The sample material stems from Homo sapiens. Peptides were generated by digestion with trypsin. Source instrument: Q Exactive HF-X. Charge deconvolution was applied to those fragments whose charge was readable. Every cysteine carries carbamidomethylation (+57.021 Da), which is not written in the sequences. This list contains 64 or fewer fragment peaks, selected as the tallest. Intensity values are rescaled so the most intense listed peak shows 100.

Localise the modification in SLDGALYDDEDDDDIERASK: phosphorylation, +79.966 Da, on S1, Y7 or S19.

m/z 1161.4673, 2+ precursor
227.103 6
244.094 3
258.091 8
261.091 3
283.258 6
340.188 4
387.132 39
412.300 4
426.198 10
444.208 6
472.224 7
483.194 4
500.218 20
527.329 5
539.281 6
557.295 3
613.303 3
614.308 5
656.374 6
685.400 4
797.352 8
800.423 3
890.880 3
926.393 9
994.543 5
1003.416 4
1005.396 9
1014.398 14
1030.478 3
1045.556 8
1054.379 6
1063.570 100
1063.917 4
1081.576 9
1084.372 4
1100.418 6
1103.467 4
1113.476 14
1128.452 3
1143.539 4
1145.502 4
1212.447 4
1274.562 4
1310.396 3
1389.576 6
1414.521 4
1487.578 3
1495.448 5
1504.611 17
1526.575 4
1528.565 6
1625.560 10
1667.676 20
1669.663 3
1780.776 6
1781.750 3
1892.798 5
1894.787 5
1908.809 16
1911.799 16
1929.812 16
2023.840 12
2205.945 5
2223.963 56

The modification is on S19: SLDGALYDDEDDDDIERAS(+79.97)K. The fragment evidence, y9 at 1128.452 and y12 at 1487.578, agrees with S19 but not with Y7. S19, not S1, is consistent with b5 at 444.208, b6 at 557.295 and y9 at 1128.452.

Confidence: confident
Assignments: 244.094: int. DGA; 426.198: b5-H2O; 444.208: b5; 539.281: b6-H2O; 557.295: b6; 685.400: y6-H3PO4; 800.423: y7-H3PO4; 890.880: y15-H3PO4++; 926.393: y16-H3PO4++; 1030.478: y9-H3PO4; 1128.452: y9; 1145.502: y10-H3PO4; 1274.562: y11-H3PO4; 1389.576: y12-H3PO4; 1487.578: y12; 1504.611: y13-H3PO4; 1667.676: y14-H3PO4; 1780.776: y15-H3PO4; 1908.809: y17-H3PO4; 2023.840: y18-H3PO4